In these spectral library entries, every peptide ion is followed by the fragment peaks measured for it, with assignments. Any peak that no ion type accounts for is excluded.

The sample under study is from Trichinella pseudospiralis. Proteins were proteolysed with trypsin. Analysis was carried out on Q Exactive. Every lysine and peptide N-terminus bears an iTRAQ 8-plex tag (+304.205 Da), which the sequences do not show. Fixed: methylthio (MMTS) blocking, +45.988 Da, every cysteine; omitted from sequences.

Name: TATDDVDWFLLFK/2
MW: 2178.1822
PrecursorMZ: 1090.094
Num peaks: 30
159.0915 667 imm W
233.1643 67 int FL-CO
261.1591 77 int FL
302.1116 78 int DW
406.2554 402 b1
449.2996 64 a2
451.3131 715 y1
459.2827 131 b2-H2O
477.2923 308 b2
560.3275 74 b3-H2O
578.3404 103 b3
598.3809 512 y2
675.3458 69 b4-H2O
693.3643 314 b4
711.4678 292 y3
790.3886 95 b5-H2O
808.3925 621 b5
824.5491 176 y4
907.4612 229 b6
971.6194 108 y5
1004.4819 157 b7-H2O
1022.4877 999 b7
1157.6962 147 y6
1180.5732 105 a8
1208.5680 356 b8
1272.7197 59 y7
1355.6364 278 b9
1450.7008 60 b10-H2O
1468.7209 179 b10
1581.8081 113 b11
Est. probability: 99%

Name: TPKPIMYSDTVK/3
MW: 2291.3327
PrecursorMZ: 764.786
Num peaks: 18
136.0757 220 imm Y
305.2116 424 tag ion
342.1832 105 int PIM
378.2652 119 a1
406.2582 731 b1
451.3157 999 y1
459.3000 65 b3-H2O²⁺
468.3102 418 b3²⁺
550.3839 212 y2
573.3760 190 b5²⁺
638.8975 117 b6²⁺
651.4320 306 y3
835.4751 125 y5-H2O
853.4888 157 y5
944.0407 155 y11²⁺
1016.5513 119 y6
1147.5897 97 y7
1357.7325 231 y9
Est. probability: 99%

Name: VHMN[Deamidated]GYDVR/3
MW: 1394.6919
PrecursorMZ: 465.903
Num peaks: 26
104.0530 95 imm M
110.0713 999 imm H
112.0873 23 imm R-NH3
136.0753 105 imm Y
158.0923 49 y1-NH3
175.1184 212 y1
187.1071 25 int DV-CO
215.1011 12 int DV
257.1580 46 y2-NH3
269.1057 28 int HM
271.1710 119 b2²⁺
274.1864 541 y2
279.0970 18 int YD
336.1182 34 int N[Deamidated]GY
372.1863 14 y3-NH3
376.2815 64 a1
384.1337 12 int HMN[Deamidated]
394.2040 21 b4²⁺
404.2761 442 b1
451.1438 29 int N[Deamidated]GYD
513.3427 24 a2
541.3326 57 b2
609.2971 117 y5
707.3009 19 y6-NH3
724.3234 97 y6
855.3643 47 y7
Est. probability: 99%